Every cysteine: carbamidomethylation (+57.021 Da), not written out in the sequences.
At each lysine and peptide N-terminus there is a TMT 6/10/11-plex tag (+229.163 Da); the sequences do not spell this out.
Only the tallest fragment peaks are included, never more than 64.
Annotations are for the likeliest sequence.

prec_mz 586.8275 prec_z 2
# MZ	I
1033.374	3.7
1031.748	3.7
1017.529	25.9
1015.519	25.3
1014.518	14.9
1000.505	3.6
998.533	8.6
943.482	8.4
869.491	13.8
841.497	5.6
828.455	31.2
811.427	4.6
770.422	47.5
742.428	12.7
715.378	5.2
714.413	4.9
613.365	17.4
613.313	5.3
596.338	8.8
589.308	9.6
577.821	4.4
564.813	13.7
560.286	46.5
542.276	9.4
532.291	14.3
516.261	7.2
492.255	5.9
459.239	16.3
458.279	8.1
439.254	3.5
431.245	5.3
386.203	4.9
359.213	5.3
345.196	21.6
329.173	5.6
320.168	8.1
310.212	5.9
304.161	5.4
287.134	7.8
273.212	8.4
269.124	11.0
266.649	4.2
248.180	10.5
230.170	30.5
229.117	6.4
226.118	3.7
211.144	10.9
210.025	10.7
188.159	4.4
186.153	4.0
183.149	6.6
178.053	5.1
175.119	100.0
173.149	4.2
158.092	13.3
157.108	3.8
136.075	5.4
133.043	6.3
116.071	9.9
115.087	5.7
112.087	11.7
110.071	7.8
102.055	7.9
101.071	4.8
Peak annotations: 175.119 [y1], 304.161 [y2], 613.365 [y5], 714.413 [y6], 828.455 [y7], 345.196 [b1], 459.239 [b2], 560.286 [b3], 770.422 [b5], 869.491 [b6], 998.533 [b7], 157.108 [y1-H2O], 158.092 [y1-NH3], 287.134 [y2-NH3], 386.203 [y3-NH3], 596.338 [y5-NH3], 811.427 [y7-NH3], 542.276 [b3-H2O], 431.245 [a2], 532.291 [a3], 742.428 [a5], 841.497 [a6], 577.821 [p-H2O^2], 183.149 [PL-CO internal], 211.144 [PL internal], 229.117 [VE internal], 310.212 [PLV internal], 439.254 [PLVE internal], 102.055 [immonium E], 112.087 [immonium R-NH3], 230.170 [whole tag]
Candidate sequences: {"DNTPLVER": "99%"}
Chemical formula: C47[13C]4H86N13[15N]O17 | Theoretical neutral mass: 1171.6400 Da | Explained intensity: 65% | Bond coverage: 6 of 7 | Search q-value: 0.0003

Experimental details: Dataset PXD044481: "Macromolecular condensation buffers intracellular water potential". The biological material was derived from Mus musculus. Sample details: material: primary lung fibroblasts; tmt channels: control, hypoosmotic, hyperosmotic, low temperature, high temperature (duplicates) mixed in one run. The digesting enzyme was trypsin. Instrument: Q Exactive; fragmentation: HCD.